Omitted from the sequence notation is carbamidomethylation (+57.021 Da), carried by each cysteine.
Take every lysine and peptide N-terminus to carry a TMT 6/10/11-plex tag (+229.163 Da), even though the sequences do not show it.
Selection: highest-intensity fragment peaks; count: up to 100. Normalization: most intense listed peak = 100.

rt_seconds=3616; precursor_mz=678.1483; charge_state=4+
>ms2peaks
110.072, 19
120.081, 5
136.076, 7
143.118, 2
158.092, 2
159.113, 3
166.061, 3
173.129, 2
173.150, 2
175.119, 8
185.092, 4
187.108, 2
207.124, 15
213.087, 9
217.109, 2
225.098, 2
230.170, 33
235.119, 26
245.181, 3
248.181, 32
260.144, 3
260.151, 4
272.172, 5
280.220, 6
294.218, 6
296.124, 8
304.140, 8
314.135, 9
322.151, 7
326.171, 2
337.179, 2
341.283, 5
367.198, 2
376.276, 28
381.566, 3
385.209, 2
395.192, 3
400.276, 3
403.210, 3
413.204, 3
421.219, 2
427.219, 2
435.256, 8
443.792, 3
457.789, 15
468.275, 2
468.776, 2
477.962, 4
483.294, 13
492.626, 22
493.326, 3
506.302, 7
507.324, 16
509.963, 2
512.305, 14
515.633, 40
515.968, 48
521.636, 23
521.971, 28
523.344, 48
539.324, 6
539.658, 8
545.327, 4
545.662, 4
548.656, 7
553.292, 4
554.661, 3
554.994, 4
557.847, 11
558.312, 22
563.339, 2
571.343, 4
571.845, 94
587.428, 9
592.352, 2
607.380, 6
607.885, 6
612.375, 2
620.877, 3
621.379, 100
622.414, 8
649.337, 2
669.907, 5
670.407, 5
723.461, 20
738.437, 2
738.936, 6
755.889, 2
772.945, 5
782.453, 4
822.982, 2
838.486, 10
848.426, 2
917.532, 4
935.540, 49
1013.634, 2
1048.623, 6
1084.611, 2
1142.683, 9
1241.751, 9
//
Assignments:
376.276  y1
523.344  y2
622.414  y3
723.461  y4
838.486  y5
935.540  y6
468.275  y6++
1048.623  y7
587.428  b1
294.218  b1++
457.789  b4++
1013.634  b5
507.324  b5++
1142.683  b6
571.845  b6++
1241.751  b7
621.379  b7++
669.907  b8++
738.437  b9++
492.626  b9+++
521.636  b10+++
554.661  b11+++
592.352  b12+++
917.532  y6-H2O
612.375  b7-H2O++
772.945  b10-H2O++
159.113  int(SV-CO)
185.092  int(PD-CO)
187.108  int(SV)
207.124  int(PH-CO)
213.087  int(PD)
225.098  int(HS)
235.119  int(PH)
296.124  int(PDT-H2O)
304.140  int(PHS-H2O)
314.135  int(PDT)
322.151  int(PHS)
326.171  int(EVP)
413.204  int(PDTV)
421.219  int(VPHS)
427.219  int(PTEV)
110.072  imm. H
120.081  imm. F
230.170  intact tag
468.776  y6++ isotope
521.971  b10+++ isotope
554.994  b11+++ isotope
670.407  b8++ isotope
Top candidate: KPTEVEVPHSVLPDTVFK - 99%
PTMs: only the fixed ones | Theoretical neutral mass: 2708.5721 Da | Explained intensity: 67% | Bonds covered: 15 of 17 | From protein: Cytochrome f (petA, Q31NV8) | Observed mass: 2708.564 Da | Order taken from the database: P2-E4

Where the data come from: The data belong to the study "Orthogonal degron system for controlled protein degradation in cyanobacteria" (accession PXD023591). Origin (species): Synechococcus elongatus PCC 7942 = FACHB-805. Acetone precipitation, TFE-assisted reduction/alkylation, trypsin/LysC digestion, C18 StageTip cleanup, TMT labelling and pooling; nanoLC C18 125-min gradient on Q Exactive HF-X, top-15 HCD DDA. Sample details: strain: PCC 7942; method: TMT labelling, nanoLC-MS/MS Q Exactive HF-X, HCD DDA; mixed conditions: uninduced, 2 h induced, 4 h induced degron system (3 replicates each). For digestion, trypsin was used.